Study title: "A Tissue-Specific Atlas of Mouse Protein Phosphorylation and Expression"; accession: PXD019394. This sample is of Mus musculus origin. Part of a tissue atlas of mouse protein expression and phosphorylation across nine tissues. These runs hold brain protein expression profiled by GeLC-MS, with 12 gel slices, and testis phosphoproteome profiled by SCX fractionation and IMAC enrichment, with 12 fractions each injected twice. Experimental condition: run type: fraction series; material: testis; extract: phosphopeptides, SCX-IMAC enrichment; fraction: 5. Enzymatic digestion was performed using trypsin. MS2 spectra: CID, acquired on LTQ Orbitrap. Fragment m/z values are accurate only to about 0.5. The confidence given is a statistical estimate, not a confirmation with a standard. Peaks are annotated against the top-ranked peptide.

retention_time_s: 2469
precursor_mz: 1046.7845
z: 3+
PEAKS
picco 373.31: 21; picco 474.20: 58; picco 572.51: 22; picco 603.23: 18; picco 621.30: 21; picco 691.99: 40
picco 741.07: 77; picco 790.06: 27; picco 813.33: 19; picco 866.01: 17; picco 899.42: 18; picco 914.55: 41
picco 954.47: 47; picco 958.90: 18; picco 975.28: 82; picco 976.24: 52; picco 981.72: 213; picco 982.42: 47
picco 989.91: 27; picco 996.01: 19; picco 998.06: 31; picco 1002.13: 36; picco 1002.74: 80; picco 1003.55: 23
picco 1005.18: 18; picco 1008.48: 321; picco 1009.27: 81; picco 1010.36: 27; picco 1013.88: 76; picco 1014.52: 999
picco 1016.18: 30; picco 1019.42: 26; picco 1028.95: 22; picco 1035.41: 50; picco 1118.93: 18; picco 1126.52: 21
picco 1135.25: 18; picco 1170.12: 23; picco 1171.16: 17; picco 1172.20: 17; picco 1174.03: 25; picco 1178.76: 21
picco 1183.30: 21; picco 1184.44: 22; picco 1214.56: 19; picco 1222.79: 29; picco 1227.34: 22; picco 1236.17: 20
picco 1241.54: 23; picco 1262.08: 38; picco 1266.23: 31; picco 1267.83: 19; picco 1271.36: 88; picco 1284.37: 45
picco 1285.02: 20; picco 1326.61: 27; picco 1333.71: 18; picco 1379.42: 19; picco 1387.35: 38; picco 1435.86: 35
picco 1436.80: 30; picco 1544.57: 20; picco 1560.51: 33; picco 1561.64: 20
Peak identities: 373.31 [y3], 474.20 [y4], 572.51 [y10-H3PO4 2+], 621.30 [y10 2+], 741.07 [y13-H3PO4 2+], 1013.88 [y18-H3PO4 2+], 1019.42 [y17 2+], 1170.12 [b22-H3PO4 2+], 1178.76 [y21-H3PO4 2+], 1214.56 [b12], 1241.54 [y10], 1271.36 [y22 2+], 1284.37 [b24-H3PO4 2+], 1387.35 [y25-H3PO4 2+]
Candidate sequences:
#1 GPLNSESSNQSLC[Carbamidomethyl]SVGS[Phospho]LS[Phospho]DKEVETPEK	leaning
#2 GPLNSESSNQSLC[Carbamidomethyl]S[Phospho]VGSLS[Phospho]DKEVETPEK	doubtful
Protein: Serine/threonine-protein kinase tousled-like 2 (Tlk2, O55047); Location: 28-55; Precursor neutral mass: 3137.332 Da